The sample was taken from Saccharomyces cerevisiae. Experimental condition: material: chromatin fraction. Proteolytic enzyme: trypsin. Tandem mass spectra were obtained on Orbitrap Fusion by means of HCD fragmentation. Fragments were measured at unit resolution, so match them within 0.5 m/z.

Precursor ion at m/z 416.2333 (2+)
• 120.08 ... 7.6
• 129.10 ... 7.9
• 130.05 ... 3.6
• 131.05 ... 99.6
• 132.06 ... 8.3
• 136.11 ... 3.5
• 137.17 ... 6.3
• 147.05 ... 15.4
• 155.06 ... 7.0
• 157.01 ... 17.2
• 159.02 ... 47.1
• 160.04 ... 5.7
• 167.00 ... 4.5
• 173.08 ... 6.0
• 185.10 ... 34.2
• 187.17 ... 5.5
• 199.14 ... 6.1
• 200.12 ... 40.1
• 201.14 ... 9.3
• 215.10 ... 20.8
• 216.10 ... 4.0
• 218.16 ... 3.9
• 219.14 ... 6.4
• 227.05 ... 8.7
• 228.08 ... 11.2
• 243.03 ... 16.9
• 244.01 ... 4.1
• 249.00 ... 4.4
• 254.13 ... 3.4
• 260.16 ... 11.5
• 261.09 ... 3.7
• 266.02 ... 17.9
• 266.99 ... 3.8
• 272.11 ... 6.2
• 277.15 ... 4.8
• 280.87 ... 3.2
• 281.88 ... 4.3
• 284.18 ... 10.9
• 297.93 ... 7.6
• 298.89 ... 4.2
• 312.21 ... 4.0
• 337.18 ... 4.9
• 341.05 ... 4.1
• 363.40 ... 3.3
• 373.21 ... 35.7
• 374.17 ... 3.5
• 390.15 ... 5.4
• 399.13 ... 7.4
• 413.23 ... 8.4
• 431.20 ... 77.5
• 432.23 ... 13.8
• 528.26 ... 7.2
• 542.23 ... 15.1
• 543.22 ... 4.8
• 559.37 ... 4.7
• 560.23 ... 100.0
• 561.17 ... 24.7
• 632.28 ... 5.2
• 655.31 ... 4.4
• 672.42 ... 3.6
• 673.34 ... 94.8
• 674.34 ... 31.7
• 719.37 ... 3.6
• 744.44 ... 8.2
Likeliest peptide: SALEFVR(+10.01)
Certainty: 0.99
Mods: a heavy SILAC label on R7
Chemical formula: C31[13C]6H60N6[15N]4O11
Precursor mass error: -0.6 ppm
Bond coverage: 6 of 6
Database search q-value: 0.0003
Protein match: ABC transporter ATP-binding protein ARB1 (ARB1, P40024)
Species: Saccharomyces cerevisiae
Order taken from the database: none
Peak annotations:
• 120.08 ... 7.6 "imm. F"
• 129.10 ... 7.9 "unassigned"
• 130.05 ... 3.6 "unassigned"
• 131.05 ... 99.6 "a2+"
• 132.06 ... 8.3 "unassigned"
• 136.11 ... 3.5 "unassigned"
• 137.17 ... 6.3 "unassigned"
• 147.05 ... 15.4 "unassigned"
• 155.06 ... 7.0 "unassigned"
• 157.01 ... 17.2 "unassigned"
• 159.02 ... 47.1 "b2+"
• 160.04 ... 5.7 "unassigned"
• 167.00 ... 4.5 "unassigned"
• 173.08 ... 6.0 "unassigned"
• 185.10 ... 34.2 "y1+"
• 187.17 ... 5.5 "unassigned"
• 199.14 ... 6.1 "unassigned"
• 200.12 ... 40.1 "unassigned"
• 201.14 ... 9.3 "unassigned"
• 215.10 ... 20.8 "unassigned"
• 216.10 ... 4.0 "unassigned"
• 218.16 ... 3.9 "unassigned"
• 219.14 ... 6.4 "unassigned"
• 227.05 ... 8.7 "unassigned"
• 228.08 ... 11.2 "unassigned"
• 243.03 ... 16.9 "unassigned"
• 244.01 ... 4.1 "unassigned"
• 249.00 ... 4.4 "unassigned"
• 254.13 ... 3.4 "b3-H2O+"
• 260.16 ... 11.5 "unassigned"
• 261.09 ... 3.7 "unassigned"
• 266.02 ... 17.9 "unassigned"
• 266.99 ... 3.8 "unassigned"
• 272.11 ... 6.2 "b3+"
• 277.15 ... 4.8 "unassigned"
• 280.87 ... 3.2 "unassigned"
• 281.88 ... 4.3 "unassigned"
• 284.18 ... 10.9 "y2+"
• 297.93 ... 7.6 "unassigned"
• 298.89 ... 4.2 "unassigned"
• 312.21 ... 4.0 "unassigned"
• 337.18 ... 4.9 "y5++"
• 341.05 ... 4.1 "unassigned"
• 363.40 ... 3.3 "unassigned"
• 373.21 ... 35.7 "y6++ or a4+"
• 374.17 ... 3.5 "unassigned"
• 390.15 ... 5.4 "unassigned"
• 399.13 ... 7.4 "unassigned"
• 413.23 ... 8.4 "y3-H2O+"
• 431.20 ... 77.5 "y3+"
• 432.23 ... 13.8 "y3+ isotope"
• 528.26 ... 7.2 "unassigned"
• 542.23 ... 15.1 "y4-H2O+"
• 543.22 ... 4.8 "unassigned"
• 559.37 ... 4.7 "unassigned"
• 560.23 ... 100.0 "y4+"
• 561.17 ... 24.7 "y4+ isotope"
• 632.28 ... 5.2 "unassigned"
• 655.31 ... 4.4 "y5-H2O+"
• 672.42 ... 3.6 "unassigned"
• 673.34 ... 94.8 "y5+"
• 674.34 ... 31.7 "y5+ isotope"
• 719.37 ... 3.6 "unassigned"
• 744.44 ... 8.2 "y6+"